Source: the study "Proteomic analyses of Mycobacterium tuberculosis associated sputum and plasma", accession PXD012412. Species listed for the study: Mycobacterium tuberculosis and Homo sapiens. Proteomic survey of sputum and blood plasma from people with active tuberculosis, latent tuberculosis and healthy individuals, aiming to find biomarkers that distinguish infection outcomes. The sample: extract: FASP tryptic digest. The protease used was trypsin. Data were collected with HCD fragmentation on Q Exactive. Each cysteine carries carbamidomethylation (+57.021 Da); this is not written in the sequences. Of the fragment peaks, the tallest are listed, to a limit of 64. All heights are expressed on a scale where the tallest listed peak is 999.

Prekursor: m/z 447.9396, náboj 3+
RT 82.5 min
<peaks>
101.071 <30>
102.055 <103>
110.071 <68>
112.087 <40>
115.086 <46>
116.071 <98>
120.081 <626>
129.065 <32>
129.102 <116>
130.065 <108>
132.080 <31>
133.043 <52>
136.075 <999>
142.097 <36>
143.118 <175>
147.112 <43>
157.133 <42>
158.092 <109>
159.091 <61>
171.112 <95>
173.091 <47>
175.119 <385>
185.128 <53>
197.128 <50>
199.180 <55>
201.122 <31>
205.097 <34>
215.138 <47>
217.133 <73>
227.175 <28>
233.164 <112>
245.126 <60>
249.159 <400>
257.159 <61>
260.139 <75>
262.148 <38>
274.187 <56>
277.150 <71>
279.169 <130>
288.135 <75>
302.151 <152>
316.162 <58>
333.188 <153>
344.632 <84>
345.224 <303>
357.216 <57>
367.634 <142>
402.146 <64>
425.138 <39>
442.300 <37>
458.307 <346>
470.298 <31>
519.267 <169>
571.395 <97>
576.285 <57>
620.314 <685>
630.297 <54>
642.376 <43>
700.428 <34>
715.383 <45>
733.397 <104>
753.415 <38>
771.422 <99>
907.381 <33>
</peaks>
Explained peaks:
y1 +R	175.119
y2 +V	274.187
y3 +A	345.224
y4 +L	458.307
y5 +I	571.395
y6 +E	700.428
b3 +KLD	357.216
b4 +I	470.298
b6 +TA	642.376
b7 +E	771.422
y1-NH3	158.092
y2-NH3	257.159
b7-H2O	753.415
a4	442.300
imm(E)	102.055
imm(R-NH3)	112.087
Leading candidate: KLDITAEILAVR (prob. 0.99)
Mods: none
Chemical formula: C60H108N16O18
Matched intensity: 24%
Cleavages seen: 8 of 11
Taxon: Homo sapiens
Order taken from the database: K1-D3, T5-A6